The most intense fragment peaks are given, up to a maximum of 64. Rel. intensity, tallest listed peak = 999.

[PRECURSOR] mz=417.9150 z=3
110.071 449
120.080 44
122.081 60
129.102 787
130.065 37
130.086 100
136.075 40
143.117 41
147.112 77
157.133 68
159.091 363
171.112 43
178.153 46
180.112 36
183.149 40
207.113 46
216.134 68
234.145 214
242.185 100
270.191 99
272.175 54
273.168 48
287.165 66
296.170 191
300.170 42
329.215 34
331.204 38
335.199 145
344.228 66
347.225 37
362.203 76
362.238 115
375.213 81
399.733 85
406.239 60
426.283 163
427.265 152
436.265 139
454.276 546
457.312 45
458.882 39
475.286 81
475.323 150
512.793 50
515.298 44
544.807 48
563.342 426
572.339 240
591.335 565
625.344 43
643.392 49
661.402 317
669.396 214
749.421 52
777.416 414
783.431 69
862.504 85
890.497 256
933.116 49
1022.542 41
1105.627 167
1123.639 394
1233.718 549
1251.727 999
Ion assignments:
147.112: y1 +K
234.145: y2 +S
362.238: y3 +K
475.323: y4 +L
661.402: y5 +W
331.204: y5²⁺
399.733: y6²⁺ +H
270.191: b2 +RL
454.276: b4 +PS
591.335: b5 +H
296.170: b5²⁺
777.416: b6 +W
890.497: b7 +L
1105.627: b9 +KS
129.102: y1-H2O
130.086: y1-NH3
216.134: y2-H2O
344.228: y3-H2O
457.312: y4-H2O
643.392: y5-H2O
436.265: b4-H2O
287.165: b5-H2O²⁺
544.807: b9-NH3²⁺
426.283: a4
563.342: a5
749.421: a6
862.504: a7
1251.727: parent
242.185: internal LK
272.175: internal WL-CO
300.170: internal WL
329.215: internal LKS
515.298: internal WLKS
110.071: immonium H
159.091: immonium W
Interpretation: RLPSHWLKSK [0.99]
Mods: none; Molecular formula: C58H94N18O13; Source protein: Protein polybromo-1 (PBRM1, Q86U86); Taxon: Homo sapiens; Observed mass: 1250.723 Da; Stretches of unproven order: R1-L2, P3-S4

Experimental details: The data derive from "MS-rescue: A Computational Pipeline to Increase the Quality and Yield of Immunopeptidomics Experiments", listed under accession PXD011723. Species: Homo sapiens. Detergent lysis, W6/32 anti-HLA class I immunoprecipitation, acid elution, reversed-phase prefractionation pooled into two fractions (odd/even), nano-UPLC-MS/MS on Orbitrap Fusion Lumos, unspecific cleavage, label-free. Measurement was carried out with no protease digestion. MS instrument: Orbitrap Fusion Lumos.